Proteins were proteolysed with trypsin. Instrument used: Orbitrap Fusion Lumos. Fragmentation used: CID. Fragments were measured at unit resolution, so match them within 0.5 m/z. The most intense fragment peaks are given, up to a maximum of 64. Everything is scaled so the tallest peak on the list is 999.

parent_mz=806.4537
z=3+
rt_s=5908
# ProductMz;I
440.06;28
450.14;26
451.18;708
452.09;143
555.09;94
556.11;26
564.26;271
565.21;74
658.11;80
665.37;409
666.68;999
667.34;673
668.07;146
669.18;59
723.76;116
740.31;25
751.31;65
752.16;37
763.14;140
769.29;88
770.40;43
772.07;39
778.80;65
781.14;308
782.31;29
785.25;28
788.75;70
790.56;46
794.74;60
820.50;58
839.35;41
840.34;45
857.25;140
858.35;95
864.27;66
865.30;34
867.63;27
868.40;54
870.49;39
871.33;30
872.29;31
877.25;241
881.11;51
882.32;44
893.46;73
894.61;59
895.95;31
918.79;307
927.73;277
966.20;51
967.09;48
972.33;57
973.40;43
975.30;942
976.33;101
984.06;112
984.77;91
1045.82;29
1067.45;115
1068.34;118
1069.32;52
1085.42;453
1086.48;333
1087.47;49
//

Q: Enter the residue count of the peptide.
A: A total of 19 residues.

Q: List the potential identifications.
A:
  TILSNQTVDIPENVDITLK[+304.2071]	99%

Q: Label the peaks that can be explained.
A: 451.18 [y1], 564.26 [y2], 665.37 [y3], 893.46 [y5], 666.68 [y9++], 723.76 [y10++], 781.14 [y11++], 857.25 [b8], 972.33 [b9], 1085.42 [b10], 763.14 [b14++], 877.25 [b16++], 927.73 [b17++], 984.06 [b18++], 740.31 [b7-H2O], 839.35 [b8-H2O], 840.34 [b8-NH3], 1067.45 [b10-H2O], 452.09 [y1 iso1], 565.21 [y2 iso1], 858.35 [b8 iso1], 973.40 [b9 iso1], 1086.48 [b10 iso1]

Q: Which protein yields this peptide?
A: Large ribosomal subunit protein uL6 (RPL9, P32969), residues 3 to 21.

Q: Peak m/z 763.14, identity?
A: At m/z 763.14 the ion is b14++, which denotes the first 14 residues (TILSNQTVDIPENV), charge 2+.